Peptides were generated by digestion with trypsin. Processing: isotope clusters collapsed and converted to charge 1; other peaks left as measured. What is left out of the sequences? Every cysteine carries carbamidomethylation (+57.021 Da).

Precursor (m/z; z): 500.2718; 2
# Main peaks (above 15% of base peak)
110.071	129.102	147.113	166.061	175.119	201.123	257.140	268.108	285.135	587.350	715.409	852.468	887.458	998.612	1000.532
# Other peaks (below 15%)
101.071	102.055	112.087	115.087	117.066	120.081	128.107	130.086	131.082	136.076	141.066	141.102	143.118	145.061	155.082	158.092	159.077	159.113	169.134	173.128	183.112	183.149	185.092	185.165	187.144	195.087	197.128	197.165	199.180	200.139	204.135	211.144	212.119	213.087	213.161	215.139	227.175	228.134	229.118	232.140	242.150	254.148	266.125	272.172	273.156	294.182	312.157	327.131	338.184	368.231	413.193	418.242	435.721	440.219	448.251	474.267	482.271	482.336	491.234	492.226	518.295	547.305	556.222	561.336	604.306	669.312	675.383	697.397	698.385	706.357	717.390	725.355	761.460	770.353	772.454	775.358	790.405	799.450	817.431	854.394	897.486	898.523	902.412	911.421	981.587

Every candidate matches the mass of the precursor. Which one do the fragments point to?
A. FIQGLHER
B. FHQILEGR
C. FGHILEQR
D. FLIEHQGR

FHQILEGR, labeled B.

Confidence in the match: almost certain, 99%
What each peak is: 101.071 -> imm. Q; 102.055 -> imm. E; 110.071 -> imm. H; 112.087 -> imm. R-NH3; 120.081 -> imm. F; 158.092 -> y1-NH3; 175.119 -> y1; 232.140 -> y2; 257.140 -> a2; 285.135 -> b2; 294.182 -> y5++; 413.193 -> b3; 474.267 -> y4; 587.350 -> y5; 697.397 -> y6-H2O; 698.385 -> y6-NH3; 715.409 -> y6; 852.468 -> y7